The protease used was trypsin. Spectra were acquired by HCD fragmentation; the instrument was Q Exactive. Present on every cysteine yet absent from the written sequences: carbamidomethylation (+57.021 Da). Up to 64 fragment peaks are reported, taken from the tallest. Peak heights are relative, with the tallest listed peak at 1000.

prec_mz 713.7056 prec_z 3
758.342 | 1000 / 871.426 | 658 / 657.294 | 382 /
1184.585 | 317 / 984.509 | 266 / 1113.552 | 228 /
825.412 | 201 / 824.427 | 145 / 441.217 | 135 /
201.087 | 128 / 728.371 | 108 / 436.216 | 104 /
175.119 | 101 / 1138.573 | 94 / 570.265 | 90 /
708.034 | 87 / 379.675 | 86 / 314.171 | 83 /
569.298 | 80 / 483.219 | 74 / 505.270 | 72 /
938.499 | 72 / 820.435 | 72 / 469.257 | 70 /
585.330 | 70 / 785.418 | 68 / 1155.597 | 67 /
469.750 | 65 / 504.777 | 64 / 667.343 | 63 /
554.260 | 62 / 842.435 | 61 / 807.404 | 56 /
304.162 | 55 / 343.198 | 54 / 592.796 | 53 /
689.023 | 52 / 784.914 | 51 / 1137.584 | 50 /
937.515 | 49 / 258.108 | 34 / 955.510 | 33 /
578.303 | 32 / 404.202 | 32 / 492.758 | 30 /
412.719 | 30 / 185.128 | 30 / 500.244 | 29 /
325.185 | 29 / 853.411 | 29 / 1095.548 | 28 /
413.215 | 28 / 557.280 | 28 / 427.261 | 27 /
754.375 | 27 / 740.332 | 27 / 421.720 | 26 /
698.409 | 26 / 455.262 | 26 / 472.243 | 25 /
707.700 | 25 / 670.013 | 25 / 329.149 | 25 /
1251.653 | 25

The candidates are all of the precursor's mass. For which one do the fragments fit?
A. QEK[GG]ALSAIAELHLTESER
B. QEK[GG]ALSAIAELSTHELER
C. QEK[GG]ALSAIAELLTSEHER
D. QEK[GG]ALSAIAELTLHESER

Answer: C

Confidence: 99%
Fragment assignments:
175.119: y1
185.128: AL internal
201.087: AE internal
258.108: b2
304.162: y2
314.171: IAE internal
329.149: y5++
343.198: ALSA internal
379.675: y6++
412.719: b7-H2O++
421.720: b7++
436.216: y7++
441.217: y3
469.257: b8-H2O++
469.750: b8-NH3++
483.219: b3-NH3
492.758: y8++
500.244: b3
504.777: b9-H2O++
505.270: b9-NH3++
554.260: b4-NH3
557.280: y9++
569.298: b10-H2O++
570.265: y4
578.303: b10++
592.796: y10++
657.294: y5
667.343: b5-NH3
707.700: precursor-H2O+++
708.034: precursor-NH3+++
728.371: y13++
740.332: y6-H2O
754.375: b6-NH3
758.342: y6
784.914: y14++
785.418: b14++
820.435: y15++
824.427: b7-H2O
825.412: b7-NH3
842.435: b7
853.411: y7-H2O
871.426: y7
937.515: b8-H2O
938.499: b8-NH3
955.510: b8
984.509: y8
1095.548: y9-H2O
1113.552: y9
1137.584: b10-H2O
1138.573: b10-NH3
1155.597: b10
1184.585: y10
1251.653: b11-NH3